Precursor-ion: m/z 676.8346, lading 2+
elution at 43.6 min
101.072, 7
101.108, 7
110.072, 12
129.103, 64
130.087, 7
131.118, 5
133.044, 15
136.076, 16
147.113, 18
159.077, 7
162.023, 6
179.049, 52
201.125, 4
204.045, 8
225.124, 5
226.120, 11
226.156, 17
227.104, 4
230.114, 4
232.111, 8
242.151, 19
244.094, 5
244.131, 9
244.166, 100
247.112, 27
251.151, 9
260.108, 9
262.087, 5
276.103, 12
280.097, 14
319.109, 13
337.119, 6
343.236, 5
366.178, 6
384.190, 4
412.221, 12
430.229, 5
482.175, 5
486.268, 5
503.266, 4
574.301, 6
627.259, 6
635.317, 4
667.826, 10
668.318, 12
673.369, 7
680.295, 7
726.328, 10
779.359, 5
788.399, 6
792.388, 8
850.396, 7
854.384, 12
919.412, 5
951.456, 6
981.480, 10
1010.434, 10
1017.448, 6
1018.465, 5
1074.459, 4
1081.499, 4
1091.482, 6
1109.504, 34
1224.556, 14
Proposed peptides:
#1 KDGTYDVAC[Carbamidomethyl]VPK (0.99)
PTMs: carbamidomethylation on C9
Mass error: +7.7 ppm
Bonds covered: 10 of 11
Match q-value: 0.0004
Protein's organism: Nematostella vectensis
Peptide ends: one end was not made by the enzyme
What each peak is: y2 at 244.166 | y1-H2O at 129.103 | b10 at 1109.504 | y1 at 147.113 | y2-H2O at 226.156 | Y immonium at 136.076 | C(cam) immonium at 133.044 | y11 at 1224.556 | precursor-NH3²⁺ at 668.318 | b2-H2O at 226.120 | precursor-H2O²⁺ at 667.826 | b9 at 1010.434 | b2 at 244.131 | C[Carbamidomethyl]V internal at 260.108 | C[Carbamidomethyl]V-CO internal at 232.111 | a1 at 101.108 | y6 at 673.369 | GT internal at 159.077 | y1-NH3 at 130.087 | b8 at 850.396 | b6 at 680.295 | y7 at 788.399 | b10-H2O at 1091.482 | y5 at 574.301 | y8 at 951.456 | y3 at 343.236 | b7 at 779.359 | a10 at 1081.499 | b2-NH3 at 227.104 | b4-H2O at 384.190 | y4 at 503.266

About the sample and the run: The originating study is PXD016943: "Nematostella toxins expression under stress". Sample organism: Nematostella vectensis. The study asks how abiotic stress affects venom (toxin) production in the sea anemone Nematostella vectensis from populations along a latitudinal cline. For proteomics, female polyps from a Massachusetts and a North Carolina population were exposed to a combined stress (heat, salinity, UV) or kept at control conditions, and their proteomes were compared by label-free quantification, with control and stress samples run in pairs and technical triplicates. Cleavage enzyme: trypsin. The instrument in this experiment was Q Exactive; ions were fragmented by HCD.